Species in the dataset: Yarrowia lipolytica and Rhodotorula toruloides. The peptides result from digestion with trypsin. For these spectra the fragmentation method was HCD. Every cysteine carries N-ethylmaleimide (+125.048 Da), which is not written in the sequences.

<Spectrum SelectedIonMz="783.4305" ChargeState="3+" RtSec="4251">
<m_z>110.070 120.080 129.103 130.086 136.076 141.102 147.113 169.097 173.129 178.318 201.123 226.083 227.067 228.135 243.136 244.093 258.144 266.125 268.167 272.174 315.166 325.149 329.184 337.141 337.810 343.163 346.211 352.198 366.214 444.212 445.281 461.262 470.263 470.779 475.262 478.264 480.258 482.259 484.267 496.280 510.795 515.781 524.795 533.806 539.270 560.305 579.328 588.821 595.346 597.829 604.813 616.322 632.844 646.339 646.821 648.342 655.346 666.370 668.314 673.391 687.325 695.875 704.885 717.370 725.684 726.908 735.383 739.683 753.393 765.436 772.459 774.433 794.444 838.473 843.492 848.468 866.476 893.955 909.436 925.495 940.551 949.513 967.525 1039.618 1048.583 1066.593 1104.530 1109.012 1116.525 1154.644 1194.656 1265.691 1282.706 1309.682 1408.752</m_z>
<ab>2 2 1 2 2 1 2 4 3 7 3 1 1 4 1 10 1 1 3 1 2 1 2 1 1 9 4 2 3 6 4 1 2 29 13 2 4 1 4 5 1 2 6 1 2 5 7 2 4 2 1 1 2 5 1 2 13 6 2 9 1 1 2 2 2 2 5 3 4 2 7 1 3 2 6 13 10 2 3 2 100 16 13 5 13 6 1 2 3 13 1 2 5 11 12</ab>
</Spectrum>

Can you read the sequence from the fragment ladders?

For the precursor at m/z 783.4305 in charge state 3+, the neutral mass is 2347.270 Da.

For the y series, read from the C-terminus and start from water plus a proton (19.018):
y1 147.113: +128.095 = K
y3 346.211: +199.098 = a gap, perhaps A + Q
y4 445.281: +99.070 = V
y5 560.305: +115.024 = D
y6 673.391: +113.086 = L/I
y7 772.459: +99.068 = V
y8 843.492: +71.033 = A
y9 940.551: +97.059 = P
y10 1039.618: +99.067 = V
y11 1154.644: +115.026 = D
y12 1282.706: +128.062 = Q
Gap from the last y ion to MH+: 1065.57 = an unassigned stretch

Starting from a proton (1.007), the b series reads from the N-terminus:
b ion 352.198: +351.191 = an unassigned stretch
b ion 480.258: +128.060 = Q
b ion 579.328: +99.070 = V
b ion 753.393: +174.065 = a mass that would fit S + S
b ion 866.476: +113.083 = L/I
b ion 967.525: +101.049 = T
b ion 1066.593: +99.068 = V
b ion 1194.656: +128.063 = Q
b ion 1309.682: +115.026 = D
b ion 1408.752: +99.070 = V

Partial sequence: {351.191}QV{174.065}LTVQDVPAVLDV{199.098}K. Mass does not tell L from I, so L stands for either.

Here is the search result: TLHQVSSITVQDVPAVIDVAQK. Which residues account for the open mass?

TLH accounts for the 351.191 gap (calc. 351.191).
SS accounts for the 174.065 gap (calc. 174.064).
AQ accounts for the 199.098 gap (calc. 199.096).
The whole peptide comes to 2347.275 Da, against 2347.270 measured.

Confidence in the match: 99%
Assigned peaks: 940.551 = y(9) | 470.779 = y(9)++ | 949.513 = b(9)-H2O | 475.262 = b(9)-H2O++ | 967.525 = b(9) | 848.468 = b(8)-H2O | 1048.583 = b(10)-H2O | 1154.644 = y(11) | 655.346 = b(12)++ | 1408.752 = b(13) | 1309.682 = b(12) | 244.093 = int. QD | 866.476 = b(8) | 673.391 = y(6) | 343.163 = int. VQD | 772.459 = y(7) | 579.328 = b(5) | 524.795 = b(10)-H2O++ | 1066.593 = b(10) | 444.212 = int. TVQD | 843.492 = y(8) | 666.370 = y(19)+++ | 1039.618 = y(10) | 560.305 = y(5) | 1282.706 = y(12) | 496.280 = int. PAVID | 735.383 = b(7)-H2O | 646.339 = b(12)-H2O++ | 484.267 = b(9)++ | 753.393 = b(7) | 595.346 = int. PAVIDV | 169.097 = int. PA | 228.135 = int. QV | 445.281 = y(4) | 346.211 = y(3) | 480.258 = b(4) | 268.167 = int. VPA | 173.129 = int. SI-CO | 201.123 = int. SI | 329.184 = y(3)-NH3 | 1265.691 = y(12)-NH3 | 352.198 = b(3) | 147.113 = y(1) | 704.885 = b(13)++ | 597.829 = b(11)++ | 315.166 = int. QVS | 110.070 = imm(H) | 588.821 = b(11)-H2O++ | 130.086 = y(1)-NH3 | 533.806 = b(10)++ | 141.102 = int. PA-CO | 1194.656 = b(11) | 695.875 = b(13)-H2O++ | 266.125 = int. HQ | 258.144 = y(2)-NH3 | 129.103 = y(1)-H2O